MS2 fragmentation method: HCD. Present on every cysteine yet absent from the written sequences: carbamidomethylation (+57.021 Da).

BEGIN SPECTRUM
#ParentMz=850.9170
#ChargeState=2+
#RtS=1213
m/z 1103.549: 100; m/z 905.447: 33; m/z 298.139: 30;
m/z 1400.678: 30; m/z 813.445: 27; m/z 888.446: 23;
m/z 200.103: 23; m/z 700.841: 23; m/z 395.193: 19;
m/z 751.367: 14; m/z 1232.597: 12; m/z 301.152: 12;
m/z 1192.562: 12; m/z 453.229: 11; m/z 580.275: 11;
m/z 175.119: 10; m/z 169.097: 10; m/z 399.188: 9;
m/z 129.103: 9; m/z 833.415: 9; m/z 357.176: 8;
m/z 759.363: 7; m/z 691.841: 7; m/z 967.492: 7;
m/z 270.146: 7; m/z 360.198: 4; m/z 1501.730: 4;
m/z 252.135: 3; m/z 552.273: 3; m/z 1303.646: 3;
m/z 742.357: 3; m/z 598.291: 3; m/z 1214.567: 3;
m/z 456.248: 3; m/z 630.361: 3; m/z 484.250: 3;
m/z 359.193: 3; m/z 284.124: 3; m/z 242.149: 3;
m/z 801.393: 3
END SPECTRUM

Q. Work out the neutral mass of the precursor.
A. Computed: 1699.819 Da. Method: (m/z − 1.00728) × 2.

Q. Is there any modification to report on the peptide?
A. None to report.

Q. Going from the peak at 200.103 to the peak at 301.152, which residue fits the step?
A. The spacing of 101.049 matches threonine (T), whose residue mass is 101.048.

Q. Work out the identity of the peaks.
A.
y1	175.119
y3	360.198
y6	751.367
y8	905.447
y8^2+	453.229
y10	1103.549
y10^2+	552.273
y11	1232.597
y12	1303.646
y13	1400.678
y13^2+	700.841
y14	1501.730
b2	200.103
b3	301.152
b6	598.291
y11-18	1214.567
y13-18^2+	691.841
y14-18^2+	742.357
b3-17	284.124
b6-18	580.275
internal PA	169.097
internal TPA-18	252.135
internal TPA	270.146
internal PAE	298.139
internal PAEP	395.193
internal TPAE	399.188

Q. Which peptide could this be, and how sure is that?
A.
1. AQTPAEPTPGYEVGQR, 99%

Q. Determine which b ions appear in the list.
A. b2, b3 and b6.

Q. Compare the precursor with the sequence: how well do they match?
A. The error is +1.7 ppm relative to the theoretical m/z of 850.9156.

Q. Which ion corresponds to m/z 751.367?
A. m/z 751.367, ion y6, the last 6 residues (YEVGQR), charge 1+.

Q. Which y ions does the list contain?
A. y1, y3, y6, y8, y10, y11, y12, y13 and y14.